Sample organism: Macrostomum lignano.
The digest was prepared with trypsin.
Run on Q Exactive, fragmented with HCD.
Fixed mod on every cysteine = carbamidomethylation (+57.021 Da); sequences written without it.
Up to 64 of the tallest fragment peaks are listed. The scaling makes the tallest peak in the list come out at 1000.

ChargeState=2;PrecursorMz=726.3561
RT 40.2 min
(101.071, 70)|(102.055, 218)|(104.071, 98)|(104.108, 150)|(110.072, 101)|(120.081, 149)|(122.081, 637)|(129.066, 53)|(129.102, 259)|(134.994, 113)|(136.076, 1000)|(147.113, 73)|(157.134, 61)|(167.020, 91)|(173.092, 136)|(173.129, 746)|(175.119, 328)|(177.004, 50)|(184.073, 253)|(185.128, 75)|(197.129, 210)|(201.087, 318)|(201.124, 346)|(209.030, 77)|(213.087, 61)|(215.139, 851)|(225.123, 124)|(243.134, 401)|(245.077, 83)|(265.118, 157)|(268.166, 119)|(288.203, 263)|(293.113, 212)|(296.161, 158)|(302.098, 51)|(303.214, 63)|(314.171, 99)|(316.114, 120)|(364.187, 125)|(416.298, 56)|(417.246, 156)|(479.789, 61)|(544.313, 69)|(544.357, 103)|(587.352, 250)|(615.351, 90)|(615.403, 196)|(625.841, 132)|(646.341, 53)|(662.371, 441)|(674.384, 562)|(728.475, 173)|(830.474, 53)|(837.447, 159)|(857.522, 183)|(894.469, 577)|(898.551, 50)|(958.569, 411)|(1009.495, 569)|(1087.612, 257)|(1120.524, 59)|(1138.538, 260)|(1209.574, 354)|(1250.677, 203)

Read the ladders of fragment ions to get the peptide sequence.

The 2+ precursor ion, m/z 726.3561, has neutral mass 1450.698 Da.

The y series goes from the C-terminus, and its starting value is water plus a proton (19.018):
y1 175.119: +156.101 = R
y2 288.203: +113.084 = L/I
y3 417.246: +129.043 = E
y5 587.352: +170.106 = a mass that would fit A + V, or G + L/I
y6 674.384: +87.032 = S
y7 837.447: +163.063 = Y
y8 894.469: +57.022 = G
y9 1009.495: +115.026 = D
y10 1138.538: +129.043 = E
y11 1209.574: +71.036 = A
From the last y ion to the intact peptide (MH+): 242.13 = a mass that would fit E + L/I, or K + N

b-ion ladder, read starting at the N-terminus, from a single proton (1.007):
b2 243.134: +242.127 = a mass that would fit E + L/I, or K + N
b3 314.171: +71.037 = A

These steps get as far as <242.127>AEDGYS<170.106>ELR, leaving the gaps open. L is written for L/I.

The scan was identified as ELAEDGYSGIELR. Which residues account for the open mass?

Gap 242.127 -> EL (242.127)
Gap 170.106 -> GI (170.106)
Its calculated mass is 1450.694 Da, and the precursor gives 1450.698.

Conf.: confident
Identified fragments:
- imm. Y, 136.076
- a_2, 215.139
- y_8, 894.469
- y_9, 1009.495
- y_6, 674.384
- b_2, 243.134
- y_11, 1209.574
- y_1, 175.119
- int. AE, 201.087
- y_2, 288.203
- y_10, 1138.538
- y_5, 587.352
- a_1, 102.055
- y_7, 837.447
- b_3-H2O, 296.161
- y_3, 417.246
- int. AE-CO, 173.092
- b_2-H2O, 225.123
- int. AED, 316.114
- b_3, 314.171
- int. ED, 245.077
- int. LA, 185.128
- int. LA-CO, 157.134
- y_10-H2O, 1120.524
- int. EDG, 302.098